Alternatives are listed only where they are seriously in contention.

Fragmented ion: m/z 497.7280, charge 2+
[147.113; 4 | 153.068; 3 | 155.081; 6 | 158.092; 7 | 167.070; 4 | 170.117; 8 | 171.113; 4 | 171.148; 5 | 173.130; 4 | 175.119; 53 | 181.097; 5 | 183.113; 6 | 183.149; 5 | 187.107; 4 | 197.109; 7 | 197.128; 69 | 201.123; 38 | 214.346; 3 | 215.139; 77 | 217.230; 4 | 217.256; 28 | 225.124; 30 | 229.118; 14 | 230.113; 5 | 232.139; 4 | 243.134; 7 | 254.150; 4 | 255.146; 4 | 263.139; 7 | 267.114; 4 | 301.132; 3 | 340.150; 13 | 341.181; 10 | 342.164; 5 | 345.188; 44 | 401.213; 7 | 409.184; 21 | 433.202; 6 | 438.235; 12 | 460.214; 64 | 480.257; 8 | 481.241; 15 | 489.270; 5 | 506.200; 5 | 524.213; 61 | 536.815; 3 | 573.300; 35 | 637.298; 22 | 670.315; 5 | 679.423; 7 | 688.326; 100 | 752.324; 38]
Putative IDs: {"EIDLDSM[+15.9949]R": "99%"}
Molecular formula: C39H67N11O17S; Error: -2.3 ppm; Explained intensity: 63%; Backbone bonds with an ion: 5 of 7; Protein's organism: Homo sapiens; Peptide ends: one end was not made by the enzyme
Fragment annotation: 688.326 (y6-CH4SO+) | 215.139 (a2+) | 460.214 (y4-CH4SO+) | 524.213 (y4+) | 175.119 (y1+) | 345.188 (y3-CH4SO+) | 752.324 (y6+) | 573.300 (y5-CH4SO+) | 225.124 (b2-H2O+) | 637.298 (y5+) | 409.184 (y3+) | 340.150 (b3-H2O+) | 158.092 (y1-NH3+) | 243.134 (b2+) | 506.200 (y4-H2O+)

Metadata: The sample originates from Homo sapiens. The sample: material: cells; extract: streptavidin pull-down of biotinylated proteins. The protein sample was treated with trypsin for digestion. Acquisition instrument: Q Exactive HF. Note that fragments of known charge are reported as if singly charged.